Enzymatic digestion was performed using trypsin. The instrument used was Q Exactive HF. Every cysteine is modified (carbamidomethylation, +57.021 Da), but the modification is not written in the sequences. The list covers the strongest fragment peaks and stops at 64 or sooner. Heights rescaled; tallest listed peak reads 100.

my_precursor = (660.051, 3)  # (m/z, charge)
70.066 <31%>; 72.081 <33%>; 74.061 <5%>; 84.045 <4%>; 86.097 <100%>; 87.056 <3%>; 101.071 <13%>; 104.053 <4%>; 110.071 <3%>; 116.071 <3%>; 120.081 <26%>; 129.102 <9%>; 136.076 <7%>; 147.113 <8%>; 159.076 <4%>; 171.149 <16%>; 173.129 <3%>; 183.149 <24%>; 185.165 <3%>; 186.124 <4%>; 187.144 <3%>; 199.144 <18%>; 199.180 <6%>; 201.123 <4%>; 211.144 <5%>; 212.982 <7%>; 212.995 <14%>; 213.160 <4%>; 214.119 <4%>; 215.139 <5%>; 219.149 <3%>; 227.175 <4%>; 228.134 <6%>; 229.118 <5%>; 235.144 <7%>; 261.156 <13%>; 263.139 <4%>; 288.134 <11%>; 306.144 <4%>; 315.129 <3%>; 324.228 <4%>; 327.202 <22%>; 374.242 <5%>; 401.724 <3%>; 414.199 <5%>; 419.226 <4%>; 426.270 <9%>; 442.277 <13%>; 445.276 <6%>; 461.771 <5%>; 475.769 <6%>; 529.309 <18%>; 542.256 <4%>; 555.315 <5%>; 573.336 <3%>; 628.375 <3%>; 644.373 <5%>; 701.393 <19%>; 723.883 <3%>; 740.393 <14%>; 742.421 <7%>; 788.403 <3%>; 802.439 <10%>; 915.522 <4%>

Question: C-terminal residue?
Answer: Lysine, K.

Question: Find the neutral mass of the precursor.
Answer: Subtract 1.00728 from the m/z and multiply the result by 3: 1977.131 Da.

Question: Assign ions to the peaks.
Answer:
mz,ion
147.113,y1+
74.061,y1++
261.156,y2+
374.242,y3+
445.276,y4+
573.336,y5+
644.373,y6+
701.393,y7+
802.439,y8+
401.724,y8++
915.522,y9+
199.144,b2+
327.202,b3+
426.270,b4+
555.315,b5+
740.393,b7+
129.102,y1-H2O+
171.149,a2+
183.149,PI-CO internal
187.144,LT-CO internal
199.180,II-CO internal
201.123,VE-CO internal
211.144,PI internal
215.139,LT internal
227.175,II internal
228.134,VQ internal
229.118,VE internal
315.129,EGQ internal
324.228,PII internal
414.199,QVEG internal
70.066,imm. P
72.081,imm. V
84.045,imm. E-H2O
86.097,imm. L/I
87.056,imm. N
101.071,imm. Q

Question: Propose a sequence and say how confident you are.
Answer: VVQVEGQPIILTGAQAINK (high)
Likely also present: GTFVEFRNGMVNVSPIGR [z=3] - b2+ 159.076, b3+ 306.144, y4+ 442.277, y5+ 529.309, y6+ 628.375, y7+ 742.421